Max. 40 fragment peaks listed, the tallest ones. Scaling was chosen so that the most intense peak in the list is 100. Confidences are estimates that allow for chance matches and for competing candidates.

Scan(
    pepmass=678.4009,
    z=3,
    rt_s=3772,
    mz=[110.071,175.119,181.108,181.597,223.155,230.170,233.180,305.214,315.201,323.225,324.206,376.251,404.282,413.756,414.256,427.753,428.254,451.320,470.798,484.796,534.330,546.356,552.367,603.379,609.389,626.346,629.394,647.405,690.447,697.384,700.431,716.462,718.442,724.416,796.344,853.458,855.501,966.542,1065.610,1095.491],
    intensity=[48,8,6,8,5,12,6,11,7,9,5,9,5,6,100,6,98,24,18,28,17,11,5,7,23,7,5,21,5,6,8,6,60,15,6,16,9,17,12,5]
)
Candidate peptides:
1. [+304.2071]-AK[+42.0106]TAHIVLEDGTK[+304.2071] (high, 90%)
Formula: C78[13C]14H155N19[15N]4O27
Bond coverage: 12 of 12
Order not fixed by the main ion series: none
Fragment ions:
428.254	b5²⁺
718.442	b4
110.071	imm H
484.796	b6²⁺
451.320	y1
609.389	y3
647.405	b3
534.330	b7²⁺
966.542	y6
853.458	y5
724.416	y4
1065.610	y7
305.214	intact tag
546.356	b2
855.501	b5
376.251	b1
700.431	b4-H2O
315.201	b3-H2O²⁺
690.447	a4
629.394	b3-H2O
324.206	b3²⁺
552.367	y2

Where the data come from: Derived from Mus musculus. Conditions of this sample: material: liver; mixed channels: liver from 8 mouse strains (129S1/SvImJ, A/J, C57BL/6J, CAST/EiJ, NOD/ShiLtJ, NZO/HlLtJ, PWK/PhJ, WSB/EiJ). The enzyme used for digestion was trypsin. Recorded with HCD fragmentation (instrument: Orbitrap Eclipse).